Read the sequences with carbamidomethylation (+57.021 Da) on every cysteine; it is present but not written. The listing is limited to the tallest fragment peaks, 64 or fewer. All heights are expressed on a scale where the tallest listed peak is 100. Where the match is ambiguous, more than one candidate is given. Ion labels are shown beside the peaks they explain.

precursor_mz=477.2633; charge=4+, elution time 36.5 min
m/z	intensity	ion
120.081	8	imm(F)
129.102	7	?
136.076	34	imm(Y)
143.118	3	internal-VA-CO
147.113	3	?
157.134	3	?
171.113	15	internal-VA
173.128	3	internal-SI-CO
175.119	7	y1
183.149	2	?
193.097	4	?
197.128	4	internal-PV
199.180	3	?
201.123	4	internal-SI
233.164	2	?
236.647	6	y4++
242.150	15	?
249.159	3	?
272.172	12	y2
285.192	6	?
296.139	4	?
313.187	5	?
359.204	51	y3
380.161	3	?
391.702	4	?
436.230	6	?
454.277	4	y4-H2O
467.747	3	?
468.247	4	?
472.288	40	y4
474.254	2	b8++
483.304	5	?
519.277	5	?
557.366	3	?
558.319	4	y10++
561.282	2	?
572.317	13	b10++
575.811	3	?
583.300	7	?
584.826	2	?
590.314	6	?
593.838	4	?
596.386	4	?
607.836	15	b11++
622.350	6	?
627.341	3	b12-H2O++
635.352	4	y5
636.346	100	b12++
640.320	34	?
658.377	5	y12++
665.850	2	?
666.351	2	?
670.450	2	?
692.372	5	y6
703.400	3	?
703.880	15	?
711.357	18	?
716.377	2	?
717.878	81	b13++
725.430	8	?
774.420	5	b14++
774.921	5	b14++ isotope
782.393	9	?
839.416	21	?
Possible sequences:
#1 ERTGFSIRPVAGYLSPR - confident, 99%
Mods: none; Molecular formula: C85H136N26O24; Mass error: +1.1 ppm; Bond coverage: 10 of 16; Order not shown by the fragments: E1-F5, S6-I7, P9-V10

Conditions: Sample conditions: run type: standard. Fragmentation used: HCD. These are synthetic peptides, not a digest.